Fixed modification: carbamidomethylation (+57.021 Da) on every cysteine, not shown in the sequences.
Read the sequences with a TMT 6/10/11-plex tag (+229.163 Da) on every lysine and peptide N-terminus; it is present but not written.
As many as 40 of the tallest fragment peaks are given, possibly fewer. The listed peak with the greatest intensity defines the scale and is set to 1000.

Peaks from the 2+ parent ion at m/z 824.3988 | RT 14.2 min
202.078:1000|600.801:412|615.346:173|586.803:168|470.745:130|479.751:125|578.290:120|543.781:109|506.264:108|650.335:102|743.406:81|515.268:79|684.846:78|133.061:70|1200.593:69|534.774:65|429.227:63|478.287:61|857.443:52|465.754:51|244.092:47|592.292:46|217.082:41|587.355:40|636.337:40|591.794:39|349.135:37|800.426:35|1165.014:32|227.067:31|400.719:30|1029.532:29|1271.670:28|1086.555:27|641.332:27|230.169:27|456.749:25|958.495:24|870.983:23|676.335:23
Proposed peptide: TFHQGGTAGNVSEN - 0.99
PTMs: only the fixed ones | Matched intensity: 57% | Bonds covered: 11 of 13 | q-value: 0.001
Ions assigned: 600.801 [b10++]; 615.346 [b3+]; 470.745 [b7-H2O++]; 479.751 [b7++]; 543.781 [b9++]; 506.264 [b8-H2O++]; 650.335 [b11++]; 743.406 [b4+]; 515.268 [b8++]; 684.846 [b12-H2O++]; 133.061 [y1+]; 1200.593 [b10+]; 534.774 [b9-H2O++]; 478.287 [b2+]; 857.443 [b6+]; 244.092 [y2-H2O+]; 592.292 [b10-NH3++]; 217.082 [internal-SE]; 587.355 [a3+]; 591.794 [b10-H2O++]; 349.135 [y3+]; 800.426 [b5+]; 1029.532 [b8+]; 1086.555 [b9+]; 641.332 [b11-H2O++]; 230.169 [whole tag]; 958.495 [b7+]

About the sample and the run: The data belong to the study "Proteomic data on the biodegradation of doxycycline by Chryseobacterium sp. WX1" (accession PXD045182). Source species: Chryseobacterium sp. P567. Conditions of this sample: strain: WX1; material: cells; time: 24 h; medium: doxycycline degradation medium. Enzyme used for proteolysis: trypsin. Fragmentation: HCD; instrument: Orbitrap Exploris 480.